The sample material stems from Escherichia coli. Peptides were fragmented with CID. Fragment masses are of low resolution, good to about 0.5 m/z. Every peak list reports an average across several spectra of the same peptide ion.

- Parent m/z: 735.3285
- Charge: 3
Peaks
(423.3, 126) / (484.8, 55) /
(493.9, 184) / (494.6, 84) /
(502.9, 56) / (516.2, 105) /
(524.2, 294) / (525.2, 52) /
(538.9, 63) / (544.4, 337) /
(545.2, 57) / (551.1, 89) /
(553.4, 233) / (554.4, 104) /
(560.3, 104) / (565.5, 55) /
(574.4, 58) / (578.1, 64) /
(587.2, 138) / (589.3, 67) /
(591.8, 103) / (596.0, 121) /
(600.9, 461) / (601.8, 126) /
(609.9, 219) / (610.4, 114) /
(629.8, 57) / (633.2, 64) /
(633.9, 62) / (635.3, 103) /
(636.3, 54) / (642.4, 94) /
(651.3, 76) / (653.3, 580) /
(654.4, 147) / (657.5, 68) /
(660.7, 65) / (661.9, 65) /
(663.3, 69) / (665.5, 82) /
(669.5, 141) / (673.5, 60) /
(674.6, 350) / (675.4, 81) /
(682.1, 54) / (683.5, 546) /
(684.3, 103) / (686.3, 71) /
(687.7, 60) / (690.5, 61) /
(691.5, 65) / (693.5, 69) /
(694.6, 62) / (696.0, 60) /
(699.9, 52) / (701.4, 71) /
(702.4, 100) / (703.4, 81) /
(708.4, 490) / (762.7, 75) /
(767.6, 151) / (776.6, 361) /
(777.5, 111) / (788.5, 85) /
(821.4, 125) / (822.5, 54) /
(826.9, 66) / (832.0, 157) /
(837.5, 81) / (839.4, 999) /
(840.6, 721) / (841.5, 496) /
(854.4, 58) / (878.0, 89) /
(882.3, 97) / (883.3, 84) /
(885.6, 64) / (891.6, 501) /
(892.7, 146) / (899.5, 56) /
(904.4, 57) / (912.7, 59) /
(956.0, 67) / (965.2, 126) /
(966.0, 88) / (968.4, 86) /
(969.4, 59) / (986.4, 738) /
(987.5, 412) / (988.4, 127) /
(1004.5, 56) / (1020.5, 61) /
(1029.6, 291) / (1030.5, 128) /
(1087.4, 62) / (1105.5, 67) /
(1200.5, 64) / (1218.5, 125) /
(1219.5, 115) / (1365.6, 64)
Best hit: VAM[Oxidation]HM[Oxidation]VSSETLFWETM[Oxidation]EK, 0.99
Modified residues: oxidation on M3, oxidation on M5 and oxidation on M16
Elemental formula: C95H146N22O32S3
Calculated mass: 2202.9636 Da
Bond coverage: 12 of 17
Species: Escherichia coli
Fragment annotation: 423.3 y3, 524.2 y4, 653.3 y5, 839.4 y6, 986.4 y7, 600.9 y9²⁺, 665.5 y10²⁺, 701.4 b6, 788.5 b7, 1004.5 b9, 502.9 b9²⁺, 1105.5 b10, 553.4 b10²⁺, 1218.5 b11, 609.9 b11²⁺, 1365.6 b12, 683.5 b12²⁺, 776.6 b13²⁺, 891.6 b15²⁺, 965.2 b16²⁺, 1029.6 b17²⁺, 635.3 y5-H2O, 821.4 y6-H2O, 968.4 y7-H2O, 544.4 b10-H2O²⁺, 674.6 b12-H2O²⁺, 767.6 b13-H2O²⁺, 832.0 b14-H2O²⁺, 493.9 y7²⁺ or b9-H2O²⁺, 525.2 y4 isotope, 654.4 y5 isotope, 822.5 y6-H2O isotope, 987.5 y7 isotope, 1219.5 b11 isotope